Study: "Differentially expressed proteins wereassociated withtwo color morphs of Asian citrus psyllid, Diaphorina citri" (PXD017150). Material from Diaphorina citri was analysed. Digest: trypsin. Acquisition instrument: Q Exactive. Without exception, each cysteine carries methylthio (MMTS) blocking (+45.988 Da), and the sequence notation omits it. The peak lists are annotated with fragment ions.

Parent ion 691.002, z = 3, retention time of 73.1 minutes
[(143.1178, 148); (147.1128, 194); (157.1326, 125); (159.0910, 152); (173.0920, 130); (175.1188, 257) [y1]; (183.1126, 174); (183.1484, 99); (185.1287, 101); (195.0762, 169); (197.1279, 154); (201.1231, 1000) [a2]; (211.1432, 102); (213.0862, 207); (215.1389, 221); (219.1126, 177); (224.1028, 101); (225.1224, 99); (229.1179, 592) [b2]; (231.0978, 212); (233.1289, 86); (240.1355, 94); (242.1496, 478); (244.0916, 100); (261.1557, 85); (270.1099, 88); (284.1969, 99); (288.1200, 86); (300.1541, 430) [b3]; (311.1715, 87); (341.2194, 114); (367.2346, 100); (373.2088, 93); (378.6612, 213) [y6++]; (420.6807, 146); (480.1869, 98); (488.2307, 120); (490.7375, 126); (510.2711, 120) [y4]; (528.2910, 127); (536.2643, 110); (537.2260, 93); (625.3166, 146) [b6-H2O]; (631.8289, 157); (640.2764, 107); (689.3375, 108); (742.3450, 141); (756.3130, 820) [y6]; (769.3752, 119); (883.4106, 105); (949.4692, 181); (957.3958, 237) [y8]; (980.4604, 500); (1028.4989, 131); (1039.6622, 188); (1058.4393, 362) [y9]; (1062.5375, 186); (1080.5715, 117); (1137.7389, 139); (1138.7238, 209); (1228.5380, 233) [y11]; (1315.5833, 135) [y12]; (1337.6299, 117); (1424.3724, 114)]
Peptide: DIALTEISGITSNPCTAYR
Confidence: firm
Modifications: only the fixed ones; Molecular formula: C87H143N23O31S2; Calculated monoisotopic mass: 2069.9762 Da; Share of listed intensity explained: 38%; Bonds covered: 9 of 18; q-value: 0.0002; Protein match: Enoyl-[acyl-carrier-protein] reductase, mitochondrial (LOC103509478, A0A1S4EBU1); Residues: 138-156; Taxon: Diaphorina citri; Neutral mass: 2069.984 Da